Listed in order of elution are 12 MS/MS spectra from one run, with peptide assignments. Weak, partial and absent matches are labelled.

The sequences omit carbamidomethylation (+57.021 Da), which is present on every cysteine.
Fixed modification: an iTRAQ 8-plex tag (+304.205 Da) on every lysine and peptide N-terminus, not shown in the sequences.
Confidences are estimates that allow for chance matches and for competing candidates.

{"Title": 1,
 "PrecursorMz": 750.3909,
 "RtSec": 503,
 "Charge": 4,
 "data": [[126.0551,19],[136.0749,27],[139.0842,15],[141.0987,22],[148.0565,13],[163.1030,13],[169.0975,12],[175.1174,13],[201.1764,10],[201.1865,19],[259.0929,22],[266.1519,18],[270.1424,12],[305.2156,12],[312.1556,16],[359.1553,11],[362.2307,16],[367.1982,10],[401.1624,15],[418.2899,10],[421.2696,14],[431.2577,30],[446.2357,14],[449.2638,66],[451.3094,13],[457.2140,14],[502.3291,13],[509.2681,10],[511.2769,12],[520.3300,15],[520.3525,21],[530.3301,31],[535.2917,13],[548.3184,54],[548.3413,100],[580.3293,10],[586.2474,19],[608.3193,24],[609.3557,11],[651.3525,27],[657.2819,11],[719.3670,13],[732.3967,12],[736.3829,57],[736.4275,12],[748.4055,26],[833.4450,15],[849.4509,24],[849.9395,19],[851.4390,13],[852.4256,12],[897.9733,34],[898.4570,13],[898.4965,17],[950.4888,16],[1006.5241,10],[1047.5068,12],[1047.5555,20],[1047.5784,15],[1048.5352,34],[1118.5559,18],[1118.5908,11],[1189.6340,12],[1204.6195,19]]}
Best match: GSVPSTN[Deamidated]GQAPPPATAAAAPVDQPQHAR
Probability: 75%
Other candidates: none
Peak identities: 175.12: y1 | 266.15: int APP | 305.22: cleaved tag | 312.16: int PVD | 362.23: b1 | 367.20: int PPAT | 421.27: a2 | 431.26: b2-H2O | 449.26: b2 | 511.28: y4 | 520.33: a3 | 530.33: b3-H2O | 535.29: int PPPATA | 548.34: b3 | 586.25: int PSTN[Deamidated]GQ | 608.32: y5 | 719.37: y6-NH3 | 736.38: y6 | 849.45: y17++ | 897.97: y18++ | 950.49: y8 | 1118.56: y10 | 1204.62: b10

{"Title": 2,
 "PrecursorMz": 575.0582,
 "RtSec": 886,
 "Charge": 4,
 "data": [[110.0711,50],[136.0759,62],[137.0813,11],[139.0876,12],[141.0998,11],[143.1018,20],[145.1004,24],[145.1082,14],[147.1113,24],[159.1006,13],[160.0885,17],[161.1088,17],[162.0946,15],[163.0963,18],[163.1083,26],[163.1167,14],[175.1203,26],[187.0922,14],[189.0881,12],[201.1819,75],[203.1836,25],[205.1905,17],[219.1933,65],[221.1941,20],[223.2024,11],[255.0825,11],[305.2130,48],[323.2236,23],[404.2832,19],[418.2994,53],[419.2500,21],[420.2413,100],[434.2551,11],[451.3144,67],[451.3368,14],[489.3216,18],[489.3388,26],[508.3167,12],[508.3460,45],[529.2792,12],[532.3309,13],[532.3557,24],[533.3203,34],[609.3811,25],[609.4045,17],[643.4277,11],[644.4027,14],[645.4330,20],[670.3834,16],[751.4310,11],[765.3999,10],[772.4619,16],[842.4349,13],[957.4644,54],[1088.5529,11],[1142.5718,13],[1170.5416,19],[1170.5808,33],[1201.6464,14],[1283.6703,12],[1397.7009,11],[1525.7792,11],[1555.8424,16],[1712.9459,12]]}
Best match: DIHGN[Deamidated]DVNLNQYTGK
Probability: 95%
Other candidates: none
Theoretical neutral mass: 2296.1909 Da; Explained intensity: 40%
Peak identities: 110.07: Imm-H | 136.08: Imm-Y | 137.08: Imm-Y isotope | 305.21: cleaved tag | 420.24: b1 | 451.31: y1 | 508.35: y2 | 533.32: b2 | 609.38: y3 | 670.38: b3 | 772.46: y4 | 842.43: b5 | 957.46: b6 | 1170.58: b8 | 1283.67: b9 | 1397.70: b10 | 1525.78: b11

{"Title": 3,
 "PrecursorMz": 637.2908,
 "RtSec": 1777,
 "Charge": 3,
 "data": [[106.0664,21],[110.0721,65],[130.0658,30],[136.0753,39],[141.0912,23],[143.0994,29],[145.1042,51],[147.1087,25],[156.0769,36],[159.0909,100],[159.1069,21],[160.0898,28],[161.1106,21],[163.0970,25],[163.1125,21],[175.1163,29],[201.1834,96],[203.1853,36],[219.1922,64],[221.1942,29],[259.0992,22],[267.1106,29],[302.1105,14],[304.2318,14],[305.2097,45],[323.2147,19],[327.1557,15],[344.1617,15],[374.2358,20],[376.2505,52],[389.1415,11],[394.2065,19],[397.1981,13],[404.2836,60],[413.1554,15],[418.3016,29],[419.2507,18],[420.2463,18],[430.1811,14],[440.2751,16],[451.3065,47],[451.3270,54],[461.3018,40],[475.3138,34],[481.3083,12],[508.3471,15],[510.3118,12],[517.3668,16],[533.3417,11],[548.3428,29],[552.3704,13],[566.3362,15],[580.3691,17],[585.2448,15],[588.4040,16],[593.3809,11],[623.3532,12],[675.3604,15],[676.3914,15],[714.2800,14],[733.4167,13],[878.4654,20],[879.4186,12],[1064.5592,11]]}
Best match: VGSQSN[Deamidated]WMEWDQH selected as M+1
Probability: 90%
Other candidates: none
Theoretical neutral mass: 1907.8415 Da; Explained intensity: 25%
Peak identities: 110.07: Imm-H | 156.08: y1 | 159.09: Imm-W | 267.11: y2-NH3 | 404.28: b1 | 461.30: b2 | 548.34: b3 | 585.24: y4 | 676.39: b4 | 714.28: y5 | 878.47: b6

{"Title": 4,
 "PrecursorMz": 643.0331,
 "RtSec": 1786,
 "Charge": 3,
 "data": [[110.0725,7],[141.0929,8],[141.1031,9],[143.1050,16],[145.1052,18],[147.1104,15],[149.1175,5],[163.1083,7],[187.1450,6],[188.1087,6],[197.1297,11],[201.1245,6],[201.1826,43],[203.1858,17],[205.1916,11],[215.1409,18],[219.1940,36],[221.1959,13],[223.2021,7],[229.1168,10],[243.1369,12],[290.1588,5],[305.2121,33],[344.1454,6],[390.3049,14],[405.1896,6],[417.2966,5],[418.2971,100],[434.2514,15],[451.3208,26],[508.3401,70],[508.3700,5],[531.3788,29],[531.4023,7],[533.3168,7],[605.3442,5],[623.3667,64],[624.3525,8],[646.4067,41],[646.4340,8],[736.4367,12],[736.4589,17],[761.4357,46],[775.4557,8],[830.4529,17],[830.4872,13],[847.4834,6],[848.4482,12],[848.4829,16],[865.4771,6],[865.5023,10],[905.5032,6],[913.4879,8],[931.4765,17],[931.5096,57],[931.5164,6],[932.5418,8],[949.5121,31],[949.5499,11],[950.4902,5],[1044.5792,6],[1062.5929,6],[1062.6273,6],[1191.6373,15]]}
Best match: ILDDSTLEIN[Deamidated]GK
Probability: 99%
Other candidates: none
Theoretical neutral mass: 1926.0771 Da; Explained intensity: 61%
Peak identities: 187.15: int TL-CO | 197.13: int TL-H2O | 201.12: int LD-CO | 215.14: int TL | 229.12: int LD | 305.21: cleaved tag | 344.15: int LDD | 390.30: a1 | 418.30: b1 | 451.32: y1 | 508.34: y2 | 531.38: b2 | 623.37: y3 | 646.41: b3 | 736.46: y4 | 761.44: b4 | 830.45: b5-H2O | 847.48: y5-H2O | 848.48: b5 | 865.50: y5 | 931.51: b6-H2O | 949.51: b6 | 1044.58: b7-H2O | 1062.59: b7 | 1191.64: b8

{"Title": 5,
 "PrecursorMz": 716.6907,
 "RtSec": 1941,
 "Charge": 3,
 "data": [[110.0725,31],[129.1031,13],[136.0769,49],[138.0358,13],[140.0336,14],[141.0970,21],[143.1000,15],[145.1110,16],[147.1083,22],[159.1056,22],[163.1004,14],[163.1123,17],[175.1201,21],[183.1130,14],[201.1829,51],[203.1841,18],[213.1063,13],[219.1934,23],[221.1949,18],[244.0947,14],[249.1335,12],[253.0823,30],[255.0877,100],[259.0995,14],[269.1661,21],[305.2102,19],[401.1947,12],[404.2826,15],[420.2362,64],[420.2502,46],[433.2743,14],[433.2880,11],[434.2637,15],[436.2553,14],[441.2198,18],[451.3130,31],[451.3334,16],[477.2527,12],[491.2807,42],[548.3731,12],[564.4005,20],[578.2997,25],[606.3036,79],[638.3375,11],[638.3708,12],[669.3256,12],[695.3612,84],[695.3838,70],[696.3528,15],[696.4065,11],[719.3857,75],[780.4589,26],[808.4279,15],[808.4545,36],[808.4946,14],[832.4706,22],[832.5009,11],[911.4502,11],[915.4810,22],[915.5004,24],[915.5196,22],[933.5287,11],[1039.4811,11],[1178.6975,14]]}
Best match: DAFGLVSN[Deamidated]GANQDIDGHL
Probability: 60%
Other candidates: none
Peak identities: 110.07: Imm-H | 269.17: y2 | 420.24: b1 | 491.28: b2 | 638.34: b3 | 669.33: y6 | 695.36: b4 | 780.46: a5 | 808.45: b5 | 1039.48: y10

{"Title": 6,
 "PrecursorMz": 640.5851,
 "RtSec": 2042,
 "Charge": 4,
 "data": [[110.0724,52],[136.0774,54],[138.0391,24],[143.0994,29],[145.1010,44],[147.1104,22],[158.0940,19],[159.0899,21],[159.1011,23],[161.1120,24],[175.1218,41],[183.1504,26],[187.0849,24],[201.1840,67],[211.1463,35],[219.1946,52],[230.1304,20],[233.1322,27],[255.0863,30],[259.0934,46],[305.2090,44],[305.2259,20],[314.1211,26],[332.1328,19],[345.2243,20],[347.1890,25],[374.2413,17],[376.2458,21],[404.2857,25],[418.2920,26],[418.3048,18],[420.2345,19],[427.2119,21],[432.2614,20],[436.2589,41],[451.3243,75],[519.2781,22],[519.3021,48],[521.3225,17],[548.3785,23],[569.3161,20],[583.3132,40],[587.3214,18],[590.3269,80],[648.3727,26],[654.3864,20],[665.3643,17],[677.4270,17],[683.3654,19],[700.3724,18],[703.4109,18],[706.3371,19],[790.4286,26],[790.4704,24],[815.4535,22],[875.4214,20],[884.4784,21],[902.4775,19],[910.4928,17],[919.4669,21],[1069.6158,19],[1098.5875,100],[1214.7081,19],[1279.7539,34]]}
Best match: IMEHSPVPM[Oxidation]SPLESLASSAVR selected as M+1
Probability: 95%
Other candidates: none
Theoretical neutral mass: 2557.3187 Da; Explained intensity: 25%
Peak identities: 110.07: Imm-H | 158.09: y1-NH3 | 175.12: y1 | 345.22: y3 | 418.29: b1 | 432.26: y4 | 590.33: y6 | 703.41: y7 | 790.43: y8 | 815.45: b4 | 902.48: b5 | 919.47: y9 | 1098.59: b7

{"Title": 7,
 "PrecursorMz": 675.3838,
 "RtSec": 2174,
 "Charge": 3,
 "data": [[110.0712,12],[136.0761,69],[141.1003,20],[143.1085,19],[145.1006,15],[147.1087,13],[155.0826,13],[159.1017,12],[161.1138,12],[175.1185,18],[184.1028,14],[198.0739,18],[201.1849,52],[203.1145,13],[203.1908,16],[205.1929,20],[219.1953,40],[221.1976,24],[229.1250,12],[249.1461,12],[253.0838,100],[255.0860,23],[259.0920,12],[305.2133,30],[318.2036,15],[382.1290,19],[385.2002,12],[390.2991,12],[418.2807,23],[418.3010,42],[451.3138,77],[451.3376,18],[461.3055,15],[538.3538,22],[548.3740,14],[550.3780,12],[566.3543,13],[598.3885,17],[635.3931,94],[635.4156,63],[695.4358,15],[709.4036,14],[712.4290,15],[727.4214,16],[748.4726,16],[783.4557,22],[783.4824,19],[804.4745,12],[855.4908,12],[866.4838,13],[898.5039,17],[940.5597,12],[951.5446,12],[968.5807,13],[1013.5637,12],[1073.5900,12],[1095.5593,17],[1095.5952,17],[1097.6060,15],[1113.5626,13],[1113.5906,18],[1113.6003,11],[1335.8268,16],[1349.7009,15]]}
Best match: IFFAN[Deamidated]NTYLPSK
Probability: 90%
Other candidates: IFFANN[Deamidated]TYLPSK (prob. 5%)
Localization is not certain.
Theoretical neutral mass: 2023.1240 Da; Explained intensity: 33%
Peak identities (best match): 136.08: Imm-Y | 305.21: cleaved tag | 318.20: y3++ | 390.30: a1 | 418.30: b1 | 451.31: y1 | 538.35: y2 | 635.39: y3 | 712.43: b3 | 748.47: y4 | 783.48: b4 | 898.50: b5 | 1095.60: b7-H2O | 1113.59: b7

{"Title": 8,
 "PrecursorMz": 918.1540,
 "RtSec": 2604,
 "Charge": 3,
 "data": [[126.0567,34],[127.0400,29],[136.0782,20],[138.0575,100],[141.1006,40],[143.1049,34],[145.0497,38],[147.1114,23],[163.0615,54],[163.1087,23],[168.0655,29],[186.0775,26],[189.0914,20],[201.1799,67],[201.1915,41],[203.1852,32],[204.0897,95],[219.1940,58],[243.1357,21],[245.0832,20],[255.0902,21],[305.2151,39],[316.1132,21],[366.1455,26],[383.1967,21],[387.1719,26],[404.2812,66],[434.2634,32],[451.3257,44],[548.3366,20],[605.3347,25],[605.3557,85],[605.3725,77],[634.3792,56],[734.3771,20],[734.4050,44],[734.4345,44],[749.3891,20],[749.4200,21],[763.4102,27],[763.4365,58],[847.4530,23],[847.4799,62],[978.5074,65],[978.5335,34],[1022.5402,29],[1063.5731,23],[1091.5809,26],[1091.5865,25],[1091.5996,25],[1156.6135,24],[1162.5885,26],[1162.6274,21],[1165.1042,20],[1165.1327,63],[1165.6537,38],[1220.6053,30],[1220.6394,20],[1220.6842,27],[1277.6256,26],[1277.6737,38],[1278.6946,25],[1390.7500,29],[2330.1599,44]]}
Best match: ESLETNLEGLTVDEALEGN[Ammonia-loss]K
Probability: 35%
Other candidates: ESLETNLEGLTVDEAIEGN[Ammonia-loss]K (prob. 35%)
These differ only by I and L, which have the same mass.
Peak identities (best match): 305.22: cleaved tag | 316.11: int DEA | 434.26: b1 | 451.33: y1 | 548.34: y2 | 605.36: y3 | 634.38: b3 | 734.41: y4 | 763.41: b4 | 847.48: y5 | 978.51: b6 | 1091.59: b7 | 1162.59: y8 | 1220.64: b8 | 1277.67: b9 | 1390.75: b10

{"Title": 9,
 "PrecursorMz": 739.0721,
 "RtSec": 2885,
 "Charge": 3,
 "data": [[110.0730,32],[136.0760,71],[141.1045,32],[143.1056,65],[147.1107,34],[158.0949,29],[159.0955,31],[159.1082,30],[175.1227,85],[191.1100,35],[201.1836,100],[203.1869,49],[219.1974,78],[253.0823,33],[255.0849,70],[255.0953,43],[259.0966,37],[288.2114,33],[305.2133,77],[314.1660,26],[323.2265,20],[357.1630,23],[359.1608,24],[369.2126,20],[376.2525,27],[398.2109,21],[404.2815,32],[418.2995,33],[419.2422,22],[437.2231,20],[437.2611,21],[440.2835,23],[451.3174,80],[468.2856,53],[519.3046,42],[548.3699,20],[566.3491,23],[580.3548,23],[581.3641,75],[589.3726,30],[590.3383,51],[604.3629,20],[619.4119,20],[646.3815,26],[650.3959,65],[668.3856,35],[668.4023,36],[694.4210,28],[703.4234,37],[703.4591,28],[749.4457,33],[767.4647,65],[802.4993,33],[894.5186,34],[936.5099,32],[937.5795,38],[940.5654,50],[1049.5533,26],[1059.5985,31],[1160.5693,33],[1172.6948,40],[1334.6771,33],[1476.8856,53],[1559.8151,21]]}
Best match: YLSVLGVENNQLYELR selected as M+1
Probability: 85%
Other candidates: none
Theoretical neutral mass: 2213.1999 Da; Explained intensity: 30%
Peak identities: 136.08: Imm-Y | 158.09: y1-NH3 | 175.12: y1 | 305.21: cleaved tag | 440.28: a1 | 468.29: b1 | 581.36: b2 | 650.40: b3-H2O | 668.39: b3 | 749.45: b4-H2O | 767.46: b4 | 937.58: b6 | 1049.55: y8 | 1160.57: y9-H2O | 1334.68: y11

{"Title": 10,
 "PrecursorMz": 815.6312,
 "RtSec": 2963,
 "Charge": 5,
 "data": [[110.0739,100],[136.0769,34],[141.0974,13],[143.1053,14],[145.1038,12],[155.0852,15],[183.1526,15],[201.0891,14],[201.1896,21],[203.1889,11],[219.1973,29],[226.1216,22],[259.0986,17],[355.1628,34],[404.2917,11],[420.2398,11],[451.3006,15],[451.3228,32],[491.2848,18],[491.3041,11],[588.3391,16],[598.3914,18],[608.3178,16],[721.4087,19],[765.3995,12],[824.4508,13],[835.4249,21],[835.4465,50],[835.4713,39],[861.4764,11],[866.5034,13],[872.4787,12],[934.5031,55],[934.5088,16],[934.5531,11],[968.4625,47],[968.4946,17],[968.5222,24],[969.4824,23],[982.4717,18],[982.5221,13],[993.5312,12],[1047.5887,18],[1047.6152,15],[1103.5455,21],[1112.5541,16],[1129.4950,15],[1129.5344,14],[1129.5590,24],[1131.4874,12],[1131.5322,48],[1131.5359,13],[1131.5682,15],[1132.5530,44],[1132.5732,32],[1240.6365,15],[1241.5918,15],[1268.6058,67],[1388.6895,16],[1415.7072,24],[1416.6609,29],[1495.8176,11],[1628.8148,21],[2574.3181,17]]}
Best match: SSEINVLVPGAEPGGDWVEHSLPQQYIHMFK selected as M+1
Probability: 90%
Other candidates: none
Theoretical neutral mass: 4072.0978 Da; Explained intensity: 29%
Peak identities: 110.07: Imm-H | 136.08: Imm-Y | 226.12: int PGA | 355.16: int PGAE | 451.32: y1 | 598.39: y2 | 608.32: b3 | 721.41: b4 | 835.45: b5 | 866.50: y4 | 934.51: b6 | 1047.59: b7 | 1415.71: y22++ | 1495.82: y9

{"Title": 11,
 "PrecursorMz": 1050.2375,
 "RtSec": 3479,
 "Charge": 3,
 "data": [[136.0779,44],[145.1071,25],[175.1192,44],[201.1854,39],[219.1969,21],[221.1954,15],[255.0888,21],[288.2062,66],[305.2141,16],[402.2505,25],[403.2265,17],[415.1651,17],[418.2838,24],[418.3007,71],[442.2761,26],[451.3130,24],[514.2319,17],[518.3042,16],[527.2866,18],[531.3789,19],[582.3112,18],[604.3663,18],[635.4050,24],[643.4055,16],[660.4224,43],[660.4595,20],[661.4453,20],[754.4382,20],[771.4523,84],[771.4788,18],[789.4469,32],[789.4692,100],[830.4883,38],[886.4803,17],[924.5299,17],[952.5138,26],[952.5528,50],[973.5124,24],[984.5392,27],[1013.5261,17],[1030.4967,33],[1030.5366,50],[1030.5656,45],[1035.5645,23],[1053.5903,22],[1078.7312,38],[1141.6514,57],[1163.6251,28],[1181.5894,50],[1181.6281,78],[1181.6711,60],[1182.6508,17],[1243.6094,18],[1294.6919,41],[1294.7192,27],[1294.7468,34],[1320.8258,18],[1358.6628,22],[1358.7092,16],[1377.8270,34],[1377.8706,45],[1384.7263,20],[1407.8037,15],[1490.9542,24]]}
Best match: LLEEYTQILVVNADNVGSN[Deamidated]QLQNIR
Probability: 95%
Other candidates: none
Theoretical neutral mass: 3147.6719 Da; Explained intensity: 45%
Peak identities: 136.08: Imm-Y | 175.12: y1 | 288.21: y2 | 305.21: cleaved tag | 402.25: y3 | 418.30: b1 | 531.38: b2 | 660.42: b3 | 754.44: y6-NH3 | 771.45: y6 | 789.47: b4 | 886.48: y7 | 952.51: b5 | 973.51: y8 | 984.54: y18++ | 1013.53: y9-NH3 | 1030.54: y9 | 1035.56: b6-H2O | 1053.59: b6 | 1163.63: b7-H2O | 1181.63: b7 | 1294.72: b8 | 1358.66: y12 | 1407.80: b9

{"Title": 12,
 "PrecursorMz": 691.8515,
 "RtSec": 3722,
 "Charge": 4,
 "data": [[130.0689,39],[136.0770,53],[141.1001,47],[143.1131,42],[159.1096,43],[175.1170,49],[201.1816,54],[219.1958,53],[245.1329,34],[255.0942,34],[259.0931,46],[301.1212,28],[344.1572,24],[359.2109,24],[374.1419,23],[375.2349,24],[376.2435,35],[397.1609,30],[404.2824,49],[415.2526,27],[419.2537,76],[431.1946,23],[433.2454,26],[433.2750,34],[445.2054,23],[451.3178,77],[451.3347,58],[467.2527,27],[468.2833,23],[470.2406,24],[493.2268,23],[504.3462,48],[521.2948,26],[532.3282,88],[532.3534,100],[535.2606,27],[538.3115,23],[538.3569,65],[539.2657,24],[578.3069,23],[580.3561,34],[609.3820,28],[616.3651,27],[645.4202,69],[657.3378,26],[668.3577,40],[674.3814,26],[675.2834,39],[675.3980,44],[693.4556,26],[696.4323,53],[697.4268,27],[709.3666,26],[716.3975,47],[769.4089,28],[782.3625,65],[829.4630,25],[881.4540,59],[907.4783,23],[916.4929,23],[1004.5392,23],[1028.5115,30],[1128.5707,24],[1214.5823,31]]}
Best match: AGVPM[Oxidation]EVMGLMLGEFVDEYTVR selected as M+1
Probability: 65%
Other candidates: none
Peak identities: 136.08: Imm-Y | 175.12: y1 | 375.23: y3 | 376.24: b1 | 415.25: b2-H2O | 433.28: b2 | 504.35: a3 | 782.36: y6 | 1004.54: b7 | 1028.51: y8 | 1214.58: y10

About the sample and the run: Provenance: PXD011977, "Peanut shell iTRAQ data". Source species: Arachis hypogaea. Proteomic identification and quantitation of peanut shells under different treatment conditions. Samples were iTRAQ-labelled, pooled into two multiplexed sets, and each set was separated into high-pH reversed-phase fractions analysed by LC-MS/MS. The sample: run type: fraction series; material: shell; extract: high-pH reversed-phase peptide fraction; itraq channels: mixed treatment conditions. For digestion, trypsin was used. Instrument used: TripleTOF 5600.